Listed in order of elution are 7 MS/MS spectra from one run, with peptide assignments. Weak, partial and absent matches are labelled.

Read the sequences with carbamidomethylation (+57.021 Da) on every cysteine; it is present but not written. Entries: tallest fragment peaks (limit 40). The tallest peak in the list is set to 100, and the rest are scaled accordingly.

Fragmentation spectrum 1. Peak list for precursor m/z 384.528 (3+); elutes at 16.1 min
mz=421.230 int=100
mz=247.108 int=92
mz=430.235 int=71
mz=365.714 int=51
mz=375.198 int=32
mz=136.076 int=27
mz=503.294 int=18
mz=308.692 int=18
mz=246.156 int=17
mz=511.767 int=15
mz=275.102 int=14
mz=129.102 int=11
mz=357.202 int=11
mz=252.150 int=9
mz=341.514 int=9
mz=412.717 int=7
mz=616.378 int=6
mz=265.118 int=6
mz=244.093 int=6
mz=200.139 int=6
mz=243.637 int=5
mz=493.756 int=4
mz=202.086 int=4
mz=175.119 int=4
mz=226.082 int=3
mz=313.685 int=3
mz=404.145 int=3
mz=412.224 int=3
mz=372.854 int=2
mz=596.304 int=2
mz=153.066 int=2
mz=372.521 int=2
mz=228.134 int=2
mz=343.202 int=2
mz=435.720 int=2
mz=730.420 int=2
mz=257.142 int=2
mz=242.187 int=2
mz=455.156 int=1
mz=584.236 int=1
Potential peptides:
  EYENLKEAR, probability 0.99
Molecular formula: C49H78N14O18 | Explained intensity: 76%
Interpreted peaks:
175.119 → y1
246.156 → y2
375.198 → y3
503.294 → y4
252.150 → y4^2
616.378 → y5
308.692 → y5^2
730.420 → y6
365.714 → y6^2
430.235 → y7^2
511.767 → y8^2
341.514 → y8^3
243.637 → y4-NH3^2
357.202 → y6-NH3^2
421.230 → y7-H2O^2
275.102 → b2-H2O
404.145 → b3-H2O
265.118 → a2
200.139 → NL-CO internal
226.082 → EN-H2O internal
228.134 → NL internal
242.187 → LK internal
244.093 → EN internal
136.076 → imm Y

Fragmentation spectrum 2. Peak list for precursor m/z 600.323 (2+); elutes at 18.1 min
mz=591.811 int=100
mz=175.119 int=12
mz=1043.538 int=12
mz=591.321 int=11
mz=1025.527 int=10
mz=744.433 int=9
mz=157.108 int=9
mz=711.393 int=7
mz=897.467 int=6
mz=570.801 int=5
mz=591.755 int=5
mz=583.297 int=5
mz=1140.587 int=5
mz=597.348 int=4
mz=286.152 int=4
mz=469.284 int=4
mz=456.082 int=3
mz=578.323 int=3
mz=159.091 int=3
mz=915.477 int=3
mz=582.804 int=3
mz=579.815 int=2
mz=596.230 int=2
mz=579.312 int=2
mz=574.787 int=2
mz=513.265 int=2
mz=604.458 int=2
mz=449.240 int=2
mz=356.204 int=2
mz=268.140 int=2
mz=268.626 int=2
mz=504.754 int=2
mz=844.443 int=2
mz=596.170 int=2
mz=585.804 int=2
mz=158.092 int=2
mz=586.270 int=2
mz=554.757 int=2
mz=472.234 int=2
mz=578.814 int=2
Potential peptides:
  RQAIQNWQR, probability 0.99
Molecular formula: C51H82N20O14 | Explained intensity: 78%
Interpreted peaks:
175.119 → y1
844.443 → y6
915.477 → y7
1043.538 → y8
356.204 → b3
469.284 → b4
597.348 → b5
711.393 → b6
897.467 → b7
449.240 → b7^2
1025.527 → b8
513.265 → b8^2
157.108 → y1-H2O
158.092 → y1-NH3
286.152 → y2-NH3
472.234 → y3-NH3
586.270 → y4-NH3
268.140 → b2-NH3
504.754 → b8-NH3^2
591.321 → precursor-H2O^2
591.811 → precursor-NH3^2
159.091 → imm W

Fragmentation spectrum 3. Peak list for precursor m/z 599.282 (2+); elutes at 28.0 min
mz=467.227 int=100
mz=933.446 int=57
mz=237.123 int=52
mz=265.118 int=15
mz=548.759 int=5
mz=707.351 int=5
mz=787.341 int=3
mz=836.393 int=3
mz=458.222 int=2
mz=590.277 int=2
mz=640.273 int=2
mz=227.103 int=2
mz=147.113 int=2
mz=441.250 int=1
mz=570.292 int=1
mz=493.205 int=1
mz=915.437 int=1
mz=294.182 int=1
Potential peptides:
  TYPEHEFFK, probability 0.99
Molecular formula: C58H76N12O16 | Explained intensity: 100%
Interpreted peaks:
147.113 → y1
294.182 → y2
441.250 → y3
570.292 → y4
707.351 → y5
836.393 → y6
933.446 → y7
467.227 → y7^2
548.759 → y8^2
265.118 → b2
915.437 → y7-H2O
458.222 → y7-H2O^2
237.123 → a2
590.277 → precursor-H2O^2
227.103 → PE internal
493.205 → PEHE internal
640.273 → PEHEF internal
787.341 → PEHEFF internal

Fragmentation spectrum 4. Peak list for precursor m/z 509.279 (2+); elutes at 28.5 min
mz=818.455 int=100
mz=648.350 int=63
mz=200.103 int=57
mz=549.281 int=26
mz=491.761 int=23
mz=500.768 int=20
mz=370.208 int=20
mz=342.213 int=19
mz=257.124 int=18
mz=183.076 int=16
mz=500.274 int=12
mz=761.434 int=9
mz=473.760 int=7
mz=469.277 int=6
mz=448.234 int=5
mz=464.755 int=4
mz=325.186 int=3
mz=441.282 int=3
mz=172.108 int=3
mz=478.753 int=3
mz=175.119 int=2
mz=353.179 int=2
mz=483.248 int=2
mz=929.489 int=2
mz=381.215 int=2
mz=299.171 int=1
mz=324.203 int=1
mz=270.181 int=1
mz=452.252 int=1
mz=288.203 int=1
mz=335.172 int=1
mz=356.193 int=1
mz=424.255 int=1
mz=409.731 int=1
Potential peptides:
  AQGIVTCLR, probability 0.99
Molecular formula: C42H76N14O13S | Explained intensity: 92%
Interpreted peaks:
175.119 → y1
288.203 → y2
448.234 → y3
549.281 → y4
648.350 → y5
761.434 → y6
818.455 → y7
409.731 → y7^2
473.760 → y8^2
200.103 → b2
257.124 → b3
370.208 → b4
469.277 → b5
929.489 → y8-NH3
464.755 → y8-H2O^2
183.076 → b2-NH3
353.179 → b4-NH3
452.252 → b5-NH3
172.108 → a2
342.213 → a4
441.282 → a5
500.274 → precursor-H2O^2
500.768 → precursor-NH3^2
270.181 → GIV internal
299.171 → QGI internal

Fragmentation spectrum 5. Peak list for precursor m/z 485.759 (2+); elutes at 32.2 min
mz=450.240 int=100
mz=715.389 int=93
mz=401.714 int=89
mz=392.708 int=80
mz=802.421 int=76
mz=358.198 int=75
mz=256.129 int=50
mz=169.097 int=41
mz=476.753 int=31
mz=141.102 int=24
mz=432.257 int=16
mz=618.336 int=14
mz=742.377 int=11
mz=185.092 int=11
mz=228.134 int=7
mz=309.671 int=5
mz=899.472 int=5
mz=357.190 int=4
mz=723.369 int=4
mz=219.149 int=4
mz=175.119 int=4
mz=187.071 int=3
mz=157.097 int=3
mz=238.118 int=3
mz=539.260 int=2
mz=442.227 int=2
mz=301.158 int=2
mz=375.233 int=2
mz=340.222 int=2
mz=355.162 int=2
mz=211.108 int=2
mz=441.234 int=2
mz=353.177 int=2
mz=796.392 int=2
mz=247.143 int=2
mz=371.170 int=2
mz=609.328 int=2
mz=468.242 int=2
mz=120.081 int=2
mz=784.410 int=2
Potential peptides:
  APSPWGSIR, probability 0.99
Molecular formula: C44H67N13O12 | Explained intensity: 94%
Interpreted peaks:
175.119 → y1
375.233 → y3
432.257 → y4
618.336 → y5
309.671 → y5^2
715.389 → y6
358.198 → y6^2
802.421 → y7
401.714 → y7^2
899.472 → y8
450.240 → y8^2
169.097 → b2
256.129 → b3
539.260 → b5
796.392 → b8
301.158 → y5-NH3^2
784.410 → y7-H2O
392.708 → y7-H2O^2
441.234 → y8-H2O^2
238.118 → b3-H2O
141.102 → a2
228.134 → a3
476.753 → precursor-H2O^2
157.097 → PS-CO internal
185.092 → PS internal
371.170 → SPW internal

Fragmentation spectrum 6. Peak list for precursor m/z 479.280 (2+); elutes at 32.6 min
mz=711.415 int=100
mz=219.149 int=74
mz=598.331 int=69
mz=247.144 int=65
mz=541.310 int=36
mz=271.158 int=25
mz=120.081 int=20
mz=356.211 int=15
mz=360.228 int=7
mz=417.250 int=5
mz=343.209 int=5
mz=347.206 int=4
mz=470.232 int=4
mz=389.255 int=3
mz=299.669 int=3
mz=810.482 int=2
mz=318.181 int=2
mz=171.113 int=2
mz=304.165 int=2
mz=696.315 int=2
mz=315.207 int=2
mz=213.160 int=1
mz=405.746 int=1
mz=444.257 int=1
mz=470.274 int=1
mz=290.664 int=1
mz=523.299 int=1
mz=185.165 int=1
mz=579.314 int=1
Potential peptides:
  FVLGPTPAR, probability 0.99
Molecular formula: C45H72N12O11 | Explained intensity: 97%
Interpreted peaks:
343.209 → y3
444.257 → y4
541.310 → y5
271.158 → y5^2
598.331 → y6
299.669 → y6^2
711.415 → y7
356.211 → y7^2
810.482 → y8
405.746 → y8^2
247.144 → b2
360.228 → b3
417.250 → b4
523.299 → y5-H2O
290.664 → y6-H2O^2
347.206 → y7-H2O^2
219.149 → a2
389.255 → a4
470.274 → precursor-H2O^2
171.113 → LG internal
185.165 → VL-CO internal
213.160 → VL internal
120.081 → imm F

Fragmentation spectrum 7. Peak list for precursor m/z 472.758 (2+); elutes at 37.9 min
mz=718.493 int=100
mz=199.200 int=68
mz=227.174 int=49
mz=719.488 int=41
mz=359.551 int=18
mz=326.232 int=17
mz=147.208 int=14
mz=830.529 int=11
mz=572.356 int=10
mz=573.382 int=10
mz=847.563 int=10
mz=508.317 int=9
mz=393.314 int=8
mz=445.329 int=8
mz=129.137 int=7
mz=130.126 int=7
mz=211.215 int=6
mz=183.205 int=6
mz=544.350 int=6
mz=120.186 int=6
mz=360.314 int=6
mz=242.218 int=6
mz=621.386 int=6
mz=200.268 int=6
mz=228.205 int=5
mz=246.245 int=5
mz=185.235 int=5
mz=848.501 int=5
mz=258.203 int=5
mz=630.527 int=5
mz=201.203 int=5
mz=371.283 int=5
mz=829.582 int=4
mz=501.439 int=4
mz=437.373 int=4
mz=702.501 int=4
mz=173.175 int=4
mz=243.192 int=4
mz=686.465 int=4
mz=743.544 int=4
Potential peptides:
  PEPLDFVK, probability 0.60
Interpreted peaks: none made

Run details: Recorded for this sample: run type: standard. Fragmented by HCD. The sample consists of synthetic peptides.